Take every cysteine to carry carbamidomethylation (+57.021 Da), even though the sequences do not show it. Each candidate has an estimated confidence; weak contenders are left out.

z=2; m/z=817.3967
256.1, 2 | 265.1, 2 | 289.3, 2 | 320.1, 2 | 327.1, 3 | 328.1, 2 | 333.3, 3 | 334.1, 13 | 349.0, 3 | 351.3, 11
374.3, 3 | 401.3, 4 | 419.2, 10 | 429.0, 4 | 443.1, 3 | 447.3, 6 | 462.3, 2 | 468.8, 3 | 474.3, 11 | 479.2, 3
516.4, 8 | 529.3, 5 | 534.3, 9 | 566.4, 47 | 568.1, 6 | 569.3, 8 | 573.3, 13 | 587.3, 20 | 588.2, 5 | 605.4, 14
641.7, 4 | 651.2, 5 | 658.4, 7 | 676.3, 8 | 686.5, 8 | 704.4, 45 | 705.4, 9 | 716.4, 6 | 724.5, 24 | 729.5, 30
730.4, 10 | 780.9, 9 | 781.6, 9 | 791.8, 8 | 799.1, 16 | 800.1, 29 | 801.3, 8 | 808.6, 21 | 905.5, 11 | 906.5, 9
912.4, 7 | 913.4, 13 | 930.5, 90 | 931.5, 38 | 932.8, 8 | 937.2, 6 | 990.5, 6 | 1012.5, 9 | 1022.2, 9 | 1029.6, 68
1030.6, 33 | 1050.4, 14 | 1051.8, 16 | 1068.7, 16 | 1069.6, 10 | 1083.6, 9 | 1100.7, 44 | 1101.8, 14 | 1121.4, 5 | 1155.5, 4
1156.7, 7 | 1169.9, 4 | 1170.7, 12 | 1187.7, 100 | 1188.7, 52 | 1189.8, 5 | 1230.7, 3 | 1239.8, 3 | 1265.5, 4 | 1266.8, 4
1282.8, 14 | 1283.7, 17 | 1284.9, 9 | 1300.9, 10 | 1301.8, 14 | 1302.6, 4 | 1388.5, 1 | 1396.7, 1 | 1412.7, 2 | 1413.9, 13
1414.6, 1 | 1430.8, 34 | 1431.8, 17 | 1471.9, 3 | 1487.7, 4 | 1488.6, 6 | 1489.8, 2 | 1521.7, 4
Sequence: N[+0.9840]AFLSAVNSYSQFGK [0.98]
Modified residues: deamidation on N1
Molecular formula: C74H108N18O24
Mass error: +0.3 ppm
Bond coverage: 12 of 14
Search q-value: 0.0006
Measured neutral mass: 1632.779 Da
Residues the ladder does not order: N1-A2, N8-S9
Explained peaks:
mz,ion
333.3,y3-H2O
334.1,b3
351.3,y3
419.2,a4
447.3,b4
462.3,y4-NH3
479.2,y4
516.4,b5-H2O
534.3,b5
566.4,y5
587.3,b6-H2O
588.2,b6-H2O 13C
605.4,b6
686.5,b7-H2O
704.4,b7
705.4,b7 13C
724.5,y13^2+
729.5,y6
730.4,y6 13C
808.6,precursor-H2O^2+
905.5,b9
912.4,y8-H2O
913.4,y8-NH3
930.5,y8
931.5,y8 13C
1012.5,y9-NH3
1029.6,y9
1030.6,y9 13C
1068.7,b10
1069.6,b10 13C
1083.6,y10-NH3
1100.7,y10
1101.8,y10 13C
1170.7,y11-NH3
1187.7,y11
1188.7,y11 13C
1266.8,b12-NH3
1283.7,b12
1412.7,b13-H2O
1430.8,b13
1431.8,b13 13C
1487.7,b14

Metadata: The material is from Populus tremula x Populus alba. Digestion of the proteins employed trypsin. Instrument = LTQ Orbitrap Velos. MS2 resolution: low (0.5 m/z tolerance).